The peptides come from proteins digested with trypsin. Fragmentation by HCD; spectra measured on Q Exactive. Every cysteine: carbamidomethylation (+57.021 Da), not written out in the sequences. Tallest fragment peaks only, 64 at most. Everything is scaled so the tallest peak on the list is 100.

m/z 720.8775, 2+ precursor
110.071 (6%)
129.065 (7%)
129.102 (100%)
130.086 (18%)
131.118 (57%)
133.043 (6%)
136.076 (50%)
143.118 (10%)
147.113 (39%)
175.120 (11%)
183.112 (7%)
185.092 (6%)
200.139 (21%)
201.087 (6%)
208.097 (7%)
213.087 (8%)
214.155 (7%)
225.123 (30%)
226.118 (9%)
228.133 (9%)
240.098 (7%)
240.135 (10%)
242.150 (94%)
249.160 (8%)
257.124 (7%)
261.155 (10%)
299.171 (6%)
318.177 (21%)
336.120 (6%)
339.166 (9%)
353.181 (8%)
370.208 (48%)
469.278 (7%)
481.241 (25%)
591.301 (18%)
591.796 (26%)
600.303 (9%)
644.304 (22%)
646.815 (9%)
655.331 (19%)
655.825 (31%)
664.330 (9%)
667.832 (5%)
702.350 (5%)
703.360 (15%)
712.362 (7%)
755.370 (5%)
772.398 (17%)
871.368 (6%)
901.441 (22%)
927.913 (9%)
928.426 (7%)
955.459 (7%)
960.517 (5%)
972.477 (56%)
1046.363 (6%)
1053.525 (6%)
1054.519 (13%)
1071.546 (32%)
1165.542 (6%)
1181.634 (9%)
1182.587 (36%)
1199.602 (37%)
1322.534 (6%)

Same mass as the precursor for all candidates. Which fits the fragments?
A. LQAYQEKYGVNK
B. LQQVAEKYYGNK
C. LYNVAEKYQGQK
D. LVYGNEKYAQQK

Answer: B

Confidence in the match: high
Identified fragments:
| m/z | ion |
|---|---|
| 129.102 | y1-H2O |
| 130.086 | y1-NH3 |
| 136.076 | imm(Y) |
| 147.113 | y1 |
| 200.139 | int(QV-CO) |
| 201.087 | int(AE) |
| 214.155 | a2 |
| 225.123 | b2-NH3 |
| 228.133 | int(QV) |
| 242.150 | b2 |
| 257.124 | int(QQ) |
| 261.155 | y2 |
| 299.171 | int(QVA) |
| 318.177 | y3 |
| 353.181 | b3-NH3 |
| 370.208 | b3 |
| 469.278 | b4 |
| 481.241 | y4 |
| 591.301 | y10-H2O++ |
| 591.796 | y10-NH3++ |
| 600.303 | y10++ |
| 644.304 | y5 |
| 655.331 | y11-H2O++ |
| 655.825 | y11-NH3++ |
| 664.330 | y11++ |
| 712.362 | precursor-NH3++ |
| 755.370 | y6-NH3 |
| 772.398 | y6 |
| 901.441 | y7 |
| 955.459 | y8-NH3 |
| 960.517 | b8 |
| 972.477 | y8 |
| 1054.519 | y9-NH3 |
| 1071.546 | y9 |
| 1182.587 | y10-NH3 |
| 1199.602 | y10 |